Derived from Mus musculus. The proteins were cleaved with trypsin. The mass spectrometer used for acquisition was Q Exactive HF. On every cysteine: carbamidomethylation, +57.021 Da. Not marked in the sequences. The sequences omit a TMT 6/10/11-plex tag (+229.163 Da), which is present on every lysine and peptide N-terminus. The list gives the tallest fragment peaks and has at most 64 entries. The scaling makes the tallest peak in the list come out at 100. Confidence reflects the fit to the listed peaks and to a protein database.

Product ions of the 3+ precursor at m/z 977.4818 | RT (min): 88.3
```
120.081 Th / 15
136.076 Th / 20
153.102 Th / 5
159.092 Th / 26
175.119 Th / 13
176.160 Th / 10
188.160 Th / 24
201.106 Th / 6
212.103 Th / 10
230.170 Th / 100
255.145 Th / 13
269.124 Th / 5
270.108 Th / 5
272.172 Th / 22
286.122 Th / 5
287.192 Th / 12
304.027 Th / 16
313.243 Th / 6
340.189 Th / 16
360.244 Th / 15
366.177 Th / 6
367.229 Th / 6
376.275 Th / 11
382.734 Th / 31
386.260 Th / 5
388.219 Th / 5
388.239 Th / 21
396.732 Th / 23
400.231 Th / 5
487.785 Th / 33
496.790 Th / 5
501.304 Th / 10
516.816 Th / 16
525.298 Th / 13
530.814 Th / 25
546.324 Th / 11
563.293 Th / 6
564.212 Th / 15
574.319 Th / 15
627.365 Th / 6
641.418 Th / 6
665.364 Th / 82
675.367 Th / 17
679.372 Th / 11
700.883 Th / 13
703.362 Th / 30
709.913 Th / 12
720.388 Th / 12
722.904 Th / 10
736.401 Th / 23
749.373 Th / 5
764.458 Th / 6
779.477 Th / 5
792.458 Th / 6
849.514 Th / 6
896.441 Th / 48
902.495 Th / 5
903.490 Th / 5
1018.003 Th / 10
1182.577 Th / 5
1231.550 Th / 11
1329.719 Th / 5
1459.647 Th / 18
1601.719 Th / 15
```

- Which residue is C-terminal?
  It is arginine (R).

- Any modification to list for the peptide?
  No, there is none to report.

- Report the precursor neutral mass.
  Subtract 1.00728 from the m/z and multiply the result by 3: 2929.424 Da.

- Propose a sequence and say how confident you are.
  1. GTWEKPGDAAPMGYDFWYQPR, confident

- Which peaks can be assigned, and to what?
  120.08 → immonium F
136.08 → immonium Y
159.09 → immonium W
175.12 → y1
230.17 → cleaved tag
255.15 → y2-NH3
270.11 → internal-PGD
272.17 → y2
286.12 → internal-PMG
287.19 → b1
360.24 → a2
388.24 → b2
400.23 → y3
530.81 → b5^2
546.32 → a3
563.29 → y4
564.21 → internal-PMGYD
574.32 → b3
627.37 → internal-KPGD
665.36 → b8^2
675.37 → a4
700.88 → b9^2
703.36 → b4
736.40 → b10^2
749.37 → y5
896.44 → y6
1018.00 → b15^2
1231.55 → y9
1329.72 → b8
1459.65 → y11
1601.72 → y13

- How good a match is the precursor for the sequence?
  The m/z should be 977.4827 in theory, so the error is -0.9 ppm.

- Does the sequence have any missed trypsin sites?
  Zero.

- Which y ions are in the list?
  y1, y2, y3, y4, y5, y6, y9, y11 and y13.